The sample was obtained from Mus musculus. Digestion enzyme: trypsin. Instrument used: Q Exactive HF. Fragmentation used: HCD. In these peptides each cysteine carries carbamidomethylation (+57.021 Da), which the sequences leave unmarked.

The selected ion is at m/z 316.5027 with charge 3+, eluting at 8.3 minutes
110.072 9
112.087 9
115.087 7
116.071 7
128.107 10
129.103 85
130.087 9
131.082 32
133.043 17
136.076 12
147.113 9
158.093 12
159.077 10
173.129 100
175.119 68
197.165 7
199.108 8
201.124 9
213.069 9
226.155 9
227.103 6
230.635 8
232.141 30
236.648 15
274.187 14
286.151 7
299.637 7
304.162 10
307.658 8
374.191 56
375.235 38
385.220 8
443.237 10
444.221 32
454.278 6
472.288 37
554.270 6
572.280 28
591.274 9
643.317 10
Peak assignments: 175.119: y1+ +R | 304.162: y2+ +E | 230.635: y3++ +R | 374.191: y6++ +SAE | 201.124: b2+ +SL | 158.093: y1-NH3+ | 286.151: y2-H2O+ | 443.237: y3-NH3+ | 572.280: y4-NH3+ | 643.317: y5-NH3+ | 173.129: a2+ | 131.082: SA-CO internal | 159.077: SA internal | 444.221: SAER internal | 112.087: imm. R-NH3
Best match: SLSAERER (confidence 95%)
Modified residues: none; Formula: C37H66N14O15; Mass error: +3.2 ppm; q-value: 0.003; Measured neutral mass: 946.486 Da; Order not fixed by the main ion series: S1-L2, S3-E5